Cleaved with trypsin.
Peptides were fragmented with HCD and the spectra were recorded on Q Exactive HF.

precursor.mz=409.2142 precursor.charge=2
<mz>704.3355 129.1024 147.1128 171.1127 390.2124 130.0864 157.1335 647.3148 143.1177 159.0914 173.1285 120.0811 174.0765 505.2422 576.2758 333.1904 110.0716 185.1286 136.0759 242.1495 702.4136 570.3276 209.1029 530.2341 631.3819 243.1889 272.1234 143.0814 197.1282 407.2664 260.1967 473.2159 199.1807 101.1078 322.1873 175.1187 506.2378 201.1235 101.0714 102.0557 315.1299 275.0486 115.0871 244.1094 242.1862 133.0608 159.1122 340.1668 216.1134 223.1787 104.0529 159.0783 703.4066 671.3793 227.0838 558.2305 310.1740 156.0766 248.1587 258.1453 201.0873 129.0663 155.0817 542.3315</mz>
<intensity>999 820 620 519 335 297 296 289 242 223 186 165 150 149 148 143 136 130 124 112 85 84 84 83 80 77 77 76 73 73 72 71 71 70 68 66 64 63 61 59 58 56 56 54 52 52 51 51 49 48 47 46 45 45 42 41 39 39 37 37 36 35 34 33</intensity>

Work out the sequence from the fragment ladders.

The precursor has m/z 409.2142 and charge 2+, which gives a neutral mass of 816.414 Da.

y series read C-terminus first; origin at water plus a proton (19.018):
y1 147.1128: +128.0950 = K
y2 333.1904: +186.0776 = W
y3 390.2124: +57.0220 = G
y4 505.2422: +115.0298 = D
y5 576.2758: +71.0336 = A
y6 647.3148: +71.0390 = A
y7 704.3355: +57.0207 = G
Difference between MH+ and the last y ion: 113.09 = L/I

b-ion series, N-terminus onward, starting at 1.007 (a proton):
b2 171.1127: +170.1054 = a gap, perhaps A + V, or G + L/I
b3 242.1495: +71.0368 = A

The assignment is LGAADGWK, and calculation gives its mass as 816.413 Da. Telling L from I takes more than these masses.

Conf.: firm, 99%
Fragment matches: 101.0714: internal-GA-CO, 101.1078: imm K, 115.0871: internal-AA-CO, 129.0663: internal-GA, 129.1024: y1-H2O, 130.0864: y1-NH3, 143.0814: internal-AA, 143.1177: a2, 147.1128: y1, 159.0914: imm W, 171.1127: b2, 216.1134: internal-GW-CO, 242.1495: b3, 244.1094: internal-GW, 315.1299: internal-GAAD, 333.1904: y2, 390.2124: y3, 505.2422: y4, 576.2758: y5, 647.3148: y6, 704.3355: y7